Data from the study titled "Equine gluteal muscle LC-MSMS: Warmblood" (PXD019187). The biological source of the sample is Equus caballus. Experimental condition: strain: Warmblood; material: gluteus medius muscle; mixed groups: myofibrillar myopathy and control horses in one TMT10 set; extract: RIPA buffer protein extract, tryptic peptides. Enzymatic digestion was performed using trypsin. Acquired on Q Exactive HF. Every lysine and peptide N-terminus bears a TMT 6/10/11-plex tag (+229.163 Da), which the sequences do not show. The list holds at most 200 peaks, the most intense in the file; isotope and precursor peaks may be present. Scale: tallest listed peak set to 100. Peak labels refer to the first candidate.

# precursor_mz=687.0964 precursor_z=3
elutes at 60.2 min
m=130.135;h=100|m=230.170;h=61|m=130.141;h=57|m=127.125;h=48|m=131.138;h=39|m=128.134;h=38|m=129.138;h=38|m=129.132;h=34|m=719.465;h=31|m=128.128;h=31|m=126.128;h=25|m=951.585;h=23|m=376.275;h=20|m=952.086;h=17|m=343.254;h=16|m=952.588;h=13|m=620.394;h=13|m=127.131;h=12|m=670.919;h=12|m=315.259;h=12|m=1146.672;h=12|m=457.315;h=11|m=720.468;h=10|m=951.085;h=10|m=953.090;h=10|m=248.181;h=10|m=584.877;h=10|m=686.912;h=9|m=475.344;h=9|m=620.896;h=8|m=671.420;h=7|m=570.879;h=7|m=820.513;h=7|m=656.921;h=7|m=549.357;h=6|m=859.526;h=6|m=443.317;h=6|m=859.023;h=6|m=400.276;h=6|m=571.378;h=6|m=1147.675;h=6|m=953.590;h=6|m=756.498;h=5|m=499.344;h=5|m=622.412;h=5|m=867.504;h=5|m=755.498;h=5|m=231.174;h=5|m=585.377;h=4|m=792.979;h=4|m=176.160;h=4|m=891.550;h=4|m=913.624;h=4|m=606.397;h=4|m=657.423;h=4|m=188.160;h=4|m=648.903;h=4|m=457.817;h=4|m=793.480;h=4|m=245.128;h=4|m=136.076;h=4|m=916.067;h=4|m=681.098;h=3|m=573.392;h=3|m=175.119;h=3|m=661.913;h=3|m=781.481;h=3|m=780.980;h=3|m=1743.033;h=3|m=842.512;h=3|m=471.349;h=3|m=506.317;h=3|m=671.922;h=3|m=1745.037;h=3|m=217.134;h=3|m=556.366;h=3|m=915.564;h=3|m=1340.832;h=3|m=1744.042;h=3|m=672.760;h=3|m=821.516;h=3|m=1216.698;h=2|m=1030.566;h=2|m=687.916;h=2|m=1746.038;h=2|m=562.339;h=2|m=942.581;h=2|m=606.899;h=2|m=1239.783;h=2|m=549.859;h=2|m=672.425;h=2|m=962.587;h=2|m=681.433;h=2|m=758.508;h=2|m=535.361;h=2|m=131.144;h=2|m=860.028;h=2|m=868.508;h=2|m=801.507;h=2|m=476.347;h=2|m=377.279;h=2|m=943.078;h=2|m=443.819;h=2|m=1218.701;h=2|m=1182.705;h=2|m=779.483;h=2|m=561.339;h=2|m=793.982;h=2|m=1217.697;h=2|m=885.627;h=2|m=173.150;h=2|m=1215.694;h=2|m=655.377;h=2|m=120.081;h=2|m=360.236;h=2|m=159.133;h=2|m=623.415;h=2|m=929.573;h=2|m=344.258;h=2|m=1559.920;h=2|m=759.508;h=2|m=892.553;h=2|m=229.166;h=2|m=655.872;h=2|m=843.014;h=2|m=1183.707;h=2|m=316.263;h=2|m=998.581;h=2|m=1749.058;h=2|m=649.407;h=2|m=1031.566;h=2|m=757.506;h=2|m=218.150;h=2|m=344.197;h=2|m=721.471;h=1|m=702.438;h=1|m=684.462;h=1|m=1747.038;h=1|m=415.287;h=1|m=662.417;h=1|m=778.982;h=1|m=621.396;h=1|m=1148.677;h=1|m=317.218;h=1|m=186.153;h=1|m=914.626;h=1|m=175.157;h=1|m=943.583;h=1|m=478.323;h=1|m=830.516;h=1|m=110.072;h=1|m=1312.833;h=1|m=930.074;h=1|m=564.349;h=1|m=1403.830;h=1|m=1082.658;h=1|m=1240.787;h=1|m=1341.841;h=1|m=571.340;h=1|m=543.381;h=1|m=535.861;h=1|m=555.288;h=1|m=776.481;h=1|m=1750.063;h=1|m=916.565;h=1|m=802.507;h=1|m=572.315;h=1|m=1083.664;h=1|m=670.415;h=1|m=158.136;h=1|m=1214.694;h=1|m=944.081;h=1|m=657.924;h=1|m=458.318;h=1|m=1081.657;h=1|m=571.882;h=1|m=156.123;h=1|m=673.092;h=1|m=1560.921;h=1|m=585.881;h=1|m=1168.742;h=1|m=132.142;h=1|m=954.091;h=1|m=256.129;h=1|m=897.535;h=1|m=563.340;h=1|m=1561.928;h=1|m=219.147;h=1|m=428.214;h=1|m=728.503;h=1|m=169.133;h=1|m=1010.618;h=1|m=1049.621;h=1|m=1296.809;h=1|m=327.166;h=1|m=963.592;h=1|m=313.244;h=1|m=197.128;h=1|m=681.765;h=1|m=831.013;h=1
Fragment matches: y1 = 376.275, y2 = 475.344, y3 = 622.412, y4 = 719.465, y4^2 = 360.236, y5 = 820.513, y6 = 891.550, y7 = 962.587, y8 = 1049.621, y9 = 1146.672, y11^2 = 780.980, y12^2 = 830.516, y13^2 = 859.023, b1 = 343.254, b2 = 400.276, b3 = 499.344, b4 = 556.366, b5 = 913.624, b5^2 = 457.315, b7^2 = 549.357, b8 = 1168.742, b8^2 = 584.877, b9 = 1239.783, b9^2 = 620.394, b10 = 1340.832, b10^2 = 670.919, b12^2 = 792.979, b13^2 = 842.512, y4-17 = 702.438, b10-18^2 = 661.913, a1 = 315.259, a3 = 471.349, a5 = 885.627, a10 = 1312.833, precursor-18^3 = 681.098, int(PF-28) = 217.134, int(PF) = 245.128, int(PSA) = 256.129, int(PSAA) = 327.166, int(PFV) = 344.197, int(GK) = 415.287, int(PSAAT) = 428.214, int(GVGK) = 571.378, immonium F = 120.081, whole tag = 230.170, reporter = 126.128, reporter = 127.125, reporter = 127.131, reporter = 128.128, reporter = 128.134, reporter = 129.132, reporter = 129.138, reporter = 130.135, reporter = 130.141, reporter = 131.138, reporter = 131.144, reporter M+1 = 132.142, whole tag M+1 = 231.174, a1 M+1 = 316.263, b1 M+1 = 344.258, y1 M+1 = 377.279, b5^2 M+1 = 457.817, b5^2 M+2 = 458.318, y2 M+1 = 476.347, b7^2 M+1 = 549.859, b8^2 M+1 = 585.377, b8^2 M+2 = 585.881, b9^2 M+1 = 620.896, b9^2 M+2 = 621.396, y3 M+1 = 623.415, b10-18^2 M+1 = 662.417, b10^2 M+1 = 671.420, b10^2 M+2 = 671.922, b10^2 M+3 = 672.425, precursor-18^3 M+1 = 681.433, precursor-18^3 M+2 = 681.765, y4 M+1 = 720.468, y4 M+2 = 721.471, y11^2 M+1 = 781.481, b12^2 M+1 = 793.480, b12^2 M+2 = 793.982, y5 M+1 = 821.516, y12^2 M+1 = 831.013, b13^2 M+1 = 843.014, y13^2 M+1 = 859.526, y13^2 M+2 = 860.028, y6 M+1 = 892.553, b5 M+1 = 914.626, y7 M+1 = 963.592, y9 M+1 = 1147.675, y9 M+2 = 1148.677, b9 M+1 = 1240.787, b10 M+1 = 1341.841
Call: IGVGKPSAATPFVK
Reliability: 0.99
Lower-ranked matches: none found
Calculated monoisotopic mass: 2058.2810 Da
Precursor mass error: -6.6 ppm
Share of listed intensity explained: 74%
Bonds covered: 13 of 13
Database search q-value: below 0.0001
Stretches of unproven order: none